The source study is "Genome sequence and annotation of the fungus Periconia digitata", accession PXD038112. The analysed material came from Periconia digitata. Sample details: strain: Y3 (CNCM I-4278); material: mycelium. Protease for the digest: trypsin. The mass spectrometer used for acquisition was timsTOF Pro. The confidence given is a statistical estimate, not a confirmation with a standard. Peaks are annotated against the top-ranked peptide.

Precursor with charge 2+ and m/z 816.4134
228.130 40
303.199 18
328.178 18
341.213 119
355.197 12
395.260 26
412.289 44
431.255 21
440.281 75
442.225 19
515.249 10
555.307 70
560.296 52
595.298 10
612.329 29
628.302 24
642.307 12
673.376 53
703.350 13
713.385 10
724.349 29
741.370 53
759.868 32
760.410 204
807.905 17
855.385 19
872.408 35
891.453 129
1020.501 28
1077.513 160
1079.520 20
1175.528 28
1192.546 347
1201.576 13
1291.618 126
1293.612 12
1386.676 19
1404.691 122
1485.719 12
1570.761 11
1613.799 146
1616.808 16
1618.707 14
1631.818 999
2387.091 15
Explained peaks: 1631.818 p, 1192.546 y11, 760.410 y7, 1077.513 y10, 891.453 y8, 1291.618 y12, 1404.691 y13, 341.213 b3, 440.281 b4, 555.307 b5, 741.370 b7, 673.376 y6, 560.296 y5, 412.289 a4, 228.130 b2, 872.408 b8, 759.868 y14(2+), 612.329 b6, 724.349 b7-17, 1175.528 y11-17, 1020.501 y9, 431.255 y4, 442.225 int(NLVD), 1386.676 y13-18, 855.385 b8-17, 303.199 y3, 807.905 p-17(2+), 1201.576 b11, 1485.719 b14, 595.298 b6-17
Candidates:
1) LNLVDGEMSLEQGVK	almost certain
Elemental formula: C69H118N18O25S; Matched intensity: 89%; Cleavages seen: 13 of 14; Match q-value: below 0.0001; Species: Periconia digitata; Order taken from the database: G13-V14